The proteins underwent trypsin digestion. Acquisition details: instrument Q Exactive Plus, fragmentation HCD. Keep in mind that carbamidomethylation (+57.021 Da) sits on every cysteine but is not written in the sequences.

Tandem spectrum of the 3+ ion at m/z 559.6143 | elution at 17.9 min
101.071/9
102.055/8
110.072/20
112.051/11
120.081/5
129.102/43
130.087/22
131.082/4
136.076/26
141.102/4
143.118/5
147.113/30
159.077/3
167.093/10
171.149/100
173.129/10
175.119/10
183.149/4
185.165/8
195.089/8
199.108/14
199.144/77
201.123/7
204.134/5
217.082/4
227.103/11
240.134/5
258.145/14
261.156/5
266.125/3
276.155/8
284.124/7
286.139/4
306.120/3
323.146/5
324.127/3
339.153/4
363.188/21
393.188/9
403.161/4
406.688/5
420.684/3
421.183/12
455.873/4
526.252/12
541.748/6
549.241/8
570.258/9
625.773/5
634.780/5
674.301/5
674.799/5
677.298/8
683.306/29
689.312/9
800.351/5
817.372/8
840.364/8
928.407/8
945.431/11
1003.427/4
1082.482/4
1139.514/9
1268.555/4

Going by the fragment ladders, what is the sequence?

Precursor (3+) at m/z 559.6143: neutral mass 1675.821 Da.

y ladder, read from the C-terminal end, beginning with water plus a proton (19.018):
y1 147.113: +128.095 = K
y2 276.155: +129.042 = E
y3 363.188: +87.033 = S
y4 526.252: +163.064 = Y
y5 689.312: +163.060 = Y
y6 817.372: +128.060 = Q
y7 945.431: +128.059 = Q
y8 1082.482: +137.051 = H
y9 1139.514: +57.032 = G
y10 1268.555: +129.041 = E
MH+ minus the last y ion: 408.27 = residues not identified by this step

Reading, N- to C-terminus: <408.27>EGHQQYYSEK (unresolved stretches are given as masses).

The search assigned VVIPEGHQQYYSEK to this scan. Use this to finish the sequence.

VVIP accounts for the 408.27 gap (calc. 408.274).
The peptide's calculated mass is 1675.821 Da.

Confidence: very high
Peak assignments: Imm-Q at 101.07, Imm-E at 102.06, Imm-H at 110.07, y1-H2O at 129.10, y1-NH3 at 130.09, Imm-Y at 136.08, y1 at 147.11, int(GH-CO) at 167.09, a2 at 171.15, int(GH) at 195.09, int(PE-CO) at 199.11, b2 at 199.14, int(SE) at 217.08, int(PE) at 227.10, y2-H2O at 258.15, int(HQ) at 266.13, y2 at 276.16, int(PEG) at 284.12, int(GHQ) at 323.15, y3 at 363.19, int(PEGH) at 421.18, y11+++ at 455.87, y4 at 526.25, y8++ at 541.75, int(PEGHQ) at 549.24, y9++ at 570.26, y10-H2O++ at 625.77, y10++ at 634.78, y11-H2O++ at 674.30, y11-NH3++ at 674.80, int(PEGHQQ) at 677.30, y11++ at 683.31, y5 at 689.31, y6-NH3 at 800.35, y6 at 817.37, y7-NH3 at 928.41, y7 at 945.43, y8 at 1082.48, y9 at 1139.51, y10 at 1268.56